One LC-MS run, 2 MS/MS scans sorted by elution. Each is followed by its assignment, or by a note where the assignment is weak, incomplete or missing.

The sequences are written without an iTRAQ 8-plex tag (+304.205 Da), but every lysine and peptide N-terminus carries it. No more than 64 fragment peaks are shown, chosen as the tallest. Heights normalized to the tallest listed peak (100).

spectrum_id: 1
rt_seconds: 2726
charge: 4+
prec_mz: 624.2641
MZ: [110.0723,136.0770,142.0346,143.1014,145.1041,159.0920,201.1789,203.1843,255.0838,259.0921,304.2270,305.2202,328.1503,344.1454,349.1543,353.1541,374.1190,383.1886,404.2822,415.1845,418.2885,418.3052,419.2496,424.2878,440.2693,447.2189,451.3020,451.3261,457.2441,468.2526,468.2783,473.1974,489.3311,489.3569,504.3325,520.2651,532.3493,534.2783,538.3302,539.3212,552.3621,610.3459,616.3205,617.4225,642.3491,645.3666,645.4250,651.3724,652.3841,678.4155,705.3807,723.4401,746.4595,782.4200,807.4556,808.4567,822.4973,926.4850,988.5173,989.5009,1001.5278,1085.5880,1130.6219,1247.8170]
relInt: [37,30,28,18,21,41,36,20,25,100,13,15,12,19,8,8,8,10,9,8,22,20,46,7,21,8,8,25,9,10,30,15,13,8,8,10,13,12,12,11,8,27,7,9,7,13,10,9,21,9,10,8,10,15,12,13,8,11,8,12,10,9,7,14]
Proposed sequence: unassigned
Measured neutral mass: 2493.027 Da

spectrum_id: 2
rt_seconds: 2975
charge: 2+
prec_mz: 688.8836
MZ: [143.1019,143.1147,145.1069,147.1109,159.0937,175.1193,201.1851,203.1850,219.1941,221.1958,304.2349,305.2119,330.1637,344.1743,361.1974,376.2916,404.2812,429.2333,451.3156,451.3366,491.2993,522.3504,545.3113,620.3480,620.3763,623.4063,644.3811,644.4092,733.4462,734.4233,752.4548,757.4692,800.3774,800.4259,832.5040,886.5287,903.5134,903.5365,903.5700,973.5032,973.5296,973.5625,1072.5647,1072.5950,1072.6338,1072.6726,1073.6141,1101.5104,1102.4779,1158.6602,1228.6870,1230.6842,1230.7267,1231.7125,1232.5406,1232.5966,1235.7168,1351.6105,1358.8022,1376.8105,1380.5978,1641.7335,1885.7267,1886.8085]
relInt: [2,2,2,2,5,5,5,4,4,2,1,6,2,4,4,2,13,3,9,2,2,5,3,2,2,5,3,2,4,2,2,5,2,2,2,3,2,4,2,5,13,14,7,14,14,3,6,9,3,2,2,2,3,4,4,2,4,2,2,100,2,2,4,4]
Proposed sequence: VEIWAIWR (confidence 70%)
Measured neutral mass: 1375.753 Da
What each peak is: 175.1193 [y1], 361.1974 [y2], 545.3113 [y4], 973.5296 [y7], 404.2812 [b1], 903.5134 [b5], 344.1743 [y2-NH3], 376.2916 [a1], 159.0937 [imm W], 305.2119 [tag ion]

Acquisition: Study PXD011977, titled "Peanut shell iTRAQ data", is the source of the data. The sample analysed here came from Arachis hypogaea. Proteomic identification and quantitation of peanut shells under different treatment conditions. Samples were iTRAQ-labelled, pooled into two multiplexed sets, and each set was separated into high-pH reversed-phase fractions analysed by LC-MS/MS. Sample conditions: run type: fraction series; material: shell; extract: high-pH reversed-phase peptide fraction; itraq channels: mixed treatment conditions. enzyme=trypsin. These spectra were measured on TripleTOF 5600.